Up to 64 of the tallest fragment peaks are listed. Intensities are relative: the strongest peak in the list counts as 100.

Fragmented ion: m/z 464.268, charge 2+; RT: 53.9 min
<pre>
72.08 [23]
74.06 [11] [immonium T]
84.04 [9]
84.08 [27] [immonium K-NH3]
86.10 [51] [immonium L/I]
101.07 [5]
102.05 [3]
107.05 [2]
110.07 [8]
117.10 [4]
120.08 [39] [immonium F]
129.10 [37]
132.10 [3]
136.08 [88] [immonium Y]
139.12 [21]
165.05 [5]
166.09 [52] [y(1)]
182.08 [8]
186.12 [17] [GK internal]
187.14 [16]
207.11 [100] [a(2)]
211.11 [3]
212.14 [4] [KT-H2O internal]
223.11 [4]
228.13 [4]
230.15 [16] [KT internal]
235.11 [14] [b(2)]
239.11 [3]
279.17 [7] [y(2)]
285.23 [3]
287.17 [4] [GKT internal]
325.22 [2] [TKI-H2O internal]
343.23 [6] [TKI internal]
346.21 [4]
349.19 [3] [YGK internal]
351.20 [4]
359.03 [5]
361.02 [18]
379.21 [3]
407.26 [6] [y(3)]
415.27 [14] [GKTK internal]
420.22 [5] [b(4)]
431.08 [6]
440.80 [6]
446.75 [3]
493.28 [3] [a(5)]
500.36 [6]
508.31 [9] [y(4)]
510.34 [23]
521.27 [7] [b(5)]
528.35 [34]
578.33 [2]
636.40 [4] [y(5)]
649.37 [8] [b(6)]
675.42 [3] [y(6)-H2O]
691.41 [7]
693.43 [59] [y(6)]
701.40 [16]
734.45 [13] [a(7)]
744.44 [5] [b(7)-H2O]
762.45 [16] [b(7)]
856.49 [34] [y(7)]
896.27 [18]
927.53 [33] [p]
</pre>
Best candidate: AYGKTKIF (firm, 99%)
Chemical formula: C45H70N10O11; Monoisotopic mass: 926.5226 Da; Explained intensity: 67%; Bonds covered: 7 of 7; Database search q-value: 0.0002; Protein: Unconventional myosin-Id (MYO1D, O94832); Position in protein: 673-680; Taxon: Homo sapiens; Observed mass: 926.521 Da; Residues whose order the peaks leave open: none

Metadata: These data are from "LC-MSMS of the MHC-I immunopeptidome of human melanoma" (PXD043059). Organism: Homo sapiens. Sample conditions: extract: MHC class I immunoprecipitated peptides. No protease step here; the peptides were measured undigested. Mass spectrometer: orbitrap.